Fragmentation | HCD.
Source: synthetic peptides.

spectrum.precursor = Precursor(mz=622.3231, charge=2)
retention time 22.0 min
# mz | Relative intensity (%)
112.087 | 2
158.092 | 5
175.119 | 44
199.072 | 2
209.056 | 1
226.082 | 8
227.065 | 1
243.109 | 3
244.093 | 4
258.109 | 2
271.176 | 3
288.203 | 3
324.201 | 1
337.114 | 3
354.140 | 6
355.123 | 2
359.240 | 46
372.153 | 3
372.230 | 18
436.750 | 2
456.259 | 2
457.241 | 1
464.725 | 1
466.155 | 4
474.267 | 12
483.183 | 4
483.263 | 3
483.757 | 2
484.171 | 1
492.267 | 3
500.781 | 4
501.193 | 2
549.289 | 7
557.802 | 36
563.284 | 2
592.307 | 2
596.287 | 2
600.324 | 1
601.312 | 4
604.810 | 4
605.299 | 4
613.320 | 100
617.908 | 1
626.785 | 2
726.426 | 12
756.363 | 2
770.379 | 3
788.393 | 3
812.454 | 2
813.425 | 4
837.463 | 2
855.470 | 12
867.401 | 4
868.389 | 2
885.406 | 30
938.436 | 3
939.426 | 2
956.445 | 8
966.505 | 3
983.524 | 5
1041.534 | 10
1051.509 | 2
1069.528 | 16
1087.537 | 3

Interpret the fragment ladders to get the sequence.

The neutral mass is 1242.632 Da for the 2+ precursor at m/z 622.3231.

From a start of water plus a proton (19.018), the y ions read from the C-terminal end:
y1 175.119: +156.101 = R
y2 288.203: +113.084 = L/I
y3 359.240: +71.037 = A
y4 474.267: +115.027 = D
Going from the last y ion to the whole peptide (MH+): 769.37 = a gap that this step does not resolve

For the b series, read from the N-terminus and start from a proton (1.007):
b2 244.093: +243.086 = maybe D + Q, or E + N, or G + W; order not shown
b3 372.153: +128.060 = Q
b4 501.193: +129.040 = E
b6 770.379: +269.186 = maybe L/I + R; order not shown
b7 885.406: +115.027 = D
b8 956.445: +71.039 = A
b9 1069.528: +113.083 = L/I
Whole peptide (MH+, less water) minus the last b ion: 156.10 = R

What the steps support is <gap 243.086>QE<gap 269.186>DALR; they leave the rest open. L is written for L/I.

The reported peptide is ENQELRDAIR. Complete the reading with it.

EN accounts for the 243.086 gap (calc. 243.086).
LR accounts for the 269.186 gap (calc. 269.185).
Calculated mass 1242.632 Da; observed 1242.632 Da.

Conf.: 0.99
Identified fragments: R-NH3 immonium = 112.087, y1-NH3 = 158.092, y1 = 175.119, b2-H2O = 226.082, b2-NH3 = 227.065, internal NQ = 243.109, b2 = 244.093, internal QE = 258.109, y2-NH3 = 271.176, y2 = 288.203, b3-H2O = 354.140, b3-NH3 = 355.123, y3 = 359.240, b3 = 372.153, y6²⁺ = 372.230, y7²⁺ = 436.750, y4-H2O = 456.259, y4-NH3 = 457.241, y4 = 474.267, b4-H2O = 483.183, b4-NH3 = 484.171, y8-NH3²⁺ = 492.267, y8²⁺ = 500.781, b4 = 501.193, y9-NH3²⁺ = 549.289, y9²⁺ = 557.802, precursor-H2O²⁺ = 613.320, y6-NH3 = 726.426, b6 = 770.379, y7-NH3 = 855.470, b7-H2O = 867.401, b7 = 885.406, b8-H2O = 938.436, b8-NH3 = 939.426, b8 = 956.445, y8-NH3 = 983.524, a9 = 1041.534, b9-H2O = 1051.509, b9 = 1069.528